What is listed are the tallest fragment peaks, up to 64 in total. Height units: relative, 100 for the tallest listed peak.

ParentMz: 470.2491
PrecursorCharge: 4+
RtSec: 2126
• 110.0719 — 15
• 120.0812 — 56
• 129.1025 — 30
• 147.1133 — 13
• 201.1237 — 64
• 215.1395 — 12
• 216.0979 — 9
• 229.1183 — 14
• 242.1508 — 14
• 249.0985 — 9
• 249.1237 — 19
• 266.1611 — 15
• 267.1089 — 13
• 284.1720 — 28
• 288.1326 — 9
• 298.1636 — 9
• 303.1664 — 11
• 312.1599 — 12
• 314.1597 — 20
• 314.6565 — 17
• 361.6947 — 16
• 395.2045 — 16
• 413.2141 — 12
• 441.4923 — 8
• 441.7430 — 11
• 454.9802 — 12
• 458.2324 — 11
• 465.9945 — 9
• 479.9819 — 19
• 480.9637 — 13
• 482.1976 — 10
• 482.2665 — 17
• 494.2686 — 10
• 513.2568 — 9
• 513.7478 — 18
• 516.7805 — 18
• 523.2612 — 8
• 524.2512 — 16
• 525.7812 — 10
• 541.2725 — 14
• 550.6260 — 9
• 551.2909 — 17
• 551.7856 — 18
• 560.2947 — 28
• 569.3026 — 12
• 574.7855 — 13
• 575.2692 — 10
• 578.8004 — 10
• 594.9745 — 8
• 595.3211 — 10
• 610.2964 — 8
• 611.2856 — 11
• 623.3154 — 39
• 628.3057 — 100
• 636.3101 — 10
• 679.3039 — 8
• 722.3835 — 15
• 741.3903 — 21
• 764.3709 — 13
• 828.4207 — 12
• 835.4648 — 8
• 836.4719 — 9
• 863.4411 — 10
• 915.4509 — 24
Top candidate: DLKEHVLQSSLSQEHK
Estimated confidence: 0.99
Modifications: none
Elemental formula: C80H132N24O28
Bond coverage: 13 of 15
Organism: Homo sapiens
Annotation: {"Imm-H": 110.0719, "y1-H2O": 129.1025, "y1": 147.1133, "a2": 201.1237, "int QS": 216.0979, "b2": 229.1183, "int LQ": 242.1508, "int EH-H2O": 249.0985, "y2-H2O": 266.1611, "int EH": 267.1089, "y2": 284.1720, "b5++": 312.1599, "y5++": 314.6565, "b6++": 361.6947, "y3-H2O": 395.2045, "y3": 413.2141, "y15++++": 441.4923, "y15++++ isotope": 441.7430, "y8++": 458.2324, "precursor-NH3++++": 465.9945, "int SQEH": 482.1976, "b8++": 482.2665, "int KEHV": 494.2686, "y9-H2O++": 513.2568, "y9-NH3++": 513.7478, "b9-H2O++": 516.7805, "y4-H2O": 523.2612, "y4-NH3": 524.2512, "b9++": 525.7812, "y4": 541.2725, "y14+++": 550.6260, "b10-H2O++": 560.2947, "b10++": 569.3026, "y10++": 578.8004, "a5": 595.3211, "y5-H2O": 610.2964, "y5-NH3": 611.2856, "b5": 623.3154, "y5": 628.3057, "b6": 722.3835, "y6": 741.3903, "y7": 828.4207, "b7": 835.4648, "y8": 915.4509}

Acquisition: Organism: Homo sapiens. Proteolysis: trypsin. Fragmentation was done with HCD.